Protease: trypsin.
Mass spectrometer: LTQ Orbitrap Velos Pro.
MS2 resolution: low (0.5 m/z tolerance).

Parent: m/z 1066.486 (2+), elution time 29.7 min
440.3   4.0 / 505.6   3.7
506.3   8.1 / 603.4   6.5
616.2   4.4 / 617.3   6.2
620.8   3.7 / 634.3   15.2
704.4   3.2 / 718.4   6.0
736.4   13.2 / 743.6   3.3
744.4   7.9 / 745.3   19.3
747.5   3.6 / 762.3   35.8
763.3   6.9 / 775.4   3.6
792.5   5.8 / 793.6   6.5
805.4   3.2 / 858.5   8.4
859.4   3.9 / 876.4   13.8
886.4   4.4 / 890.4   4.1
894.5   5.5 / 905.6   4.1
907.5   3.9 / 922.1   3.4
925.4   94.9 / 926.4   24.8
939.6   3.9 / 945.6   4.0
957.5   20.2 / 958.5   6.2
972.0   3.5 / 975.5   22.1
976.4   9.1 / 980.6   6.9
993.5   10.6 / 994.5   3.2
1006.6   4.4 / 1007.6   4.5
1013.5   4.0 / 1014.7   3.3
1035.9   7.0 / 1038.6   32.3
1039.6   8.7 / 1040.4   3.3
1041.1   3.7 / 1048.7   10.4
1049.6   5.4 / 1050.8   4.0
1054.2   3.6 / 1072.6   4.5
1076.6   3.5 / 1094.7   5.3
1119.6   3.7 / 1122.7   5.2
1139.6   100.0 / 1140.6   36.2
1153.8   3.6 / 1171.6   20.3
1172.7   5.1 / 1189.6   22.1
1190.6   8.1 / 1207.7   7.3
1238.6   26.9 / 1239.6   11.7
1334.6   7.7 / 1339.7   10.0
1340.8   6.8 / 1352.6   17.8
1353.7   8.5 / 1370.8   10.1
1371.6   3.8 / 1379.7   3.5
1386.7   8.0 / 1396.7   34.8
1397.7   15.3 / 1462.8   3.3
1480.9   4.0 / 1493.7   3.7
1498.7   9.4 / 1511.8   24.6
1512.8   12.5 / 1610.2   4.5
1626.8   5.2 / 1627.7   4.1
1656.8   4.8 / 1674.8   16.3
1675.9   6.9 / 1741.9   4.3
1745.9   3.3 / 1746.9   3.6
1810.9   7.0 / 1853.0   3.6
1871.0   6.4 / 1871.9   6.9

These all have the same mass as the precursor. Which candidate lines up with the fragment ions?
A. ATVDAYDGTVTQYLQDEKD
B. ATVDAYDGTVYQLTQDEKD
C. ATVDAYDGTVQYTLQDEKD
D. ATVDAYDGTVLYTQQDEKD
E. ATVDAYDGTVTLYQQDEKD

Option E: ATVDAYDGTVTLYQQDEKD. Matching b and y ions: 22 for A, 21 for B, 20 for C, 21 for D and 25 for E.

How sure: 0.99
Peak annotations: b5-H2O (440.3); y4 (506.3); b6-H2O (603.4); y5-NH3 (617.3); y5 (634.3); b7-H2O (718.4); b7 (736.4); y6-H2O (744.4); y6-NH3 (745.3); y6 (762.3); y6 M+1 (763.3); b8-H2O (775.4); b9-H2O (876.4); b9 (894.5); y7-H2O (907.5); y7 (925.4); y7 M+1 (926.4); b10-H2O (975.5); b10-H2O M+1 (976.4); y17++ (980.6); b10 (993.5); b10 M+1 (994.5); y8 (1038.6); y8 M+1 (1039.6); b11-H2O (1076.6); b11 (1094.7); y9 (1139.6); y9 M+1 (1140.6); b12-H2O (1189.6); b12-H2O M+1 (1190.6); b12 (1207.7); y10 (1238.6); y10 M+1 (1239.6); y11 (1339.7); y11 M+1 (1340.8); b13-H2O (1352.6); b13-H2O M+1 (1353.7); b13 (1370.8); b13 M+1 (1371.6); y12-NH3 (1379.7); y12 (1396.7); y12 M+1 (1397.7); y13-H2O (1493.7); b14 (1498.7); y13 (1511.8); y13 M+1 (1512.8); b15 (1626.8); b15 M+1 (1627.7); y14-H2O (1656.8); y14 (1674.8); y14 M+1 (1675.9); b16 (1741.9); y15 (1745.9); y15 M+1 (1746.9); b17-H2O (1853.0); b17 (1871.0); b17 M+1 (1871.9)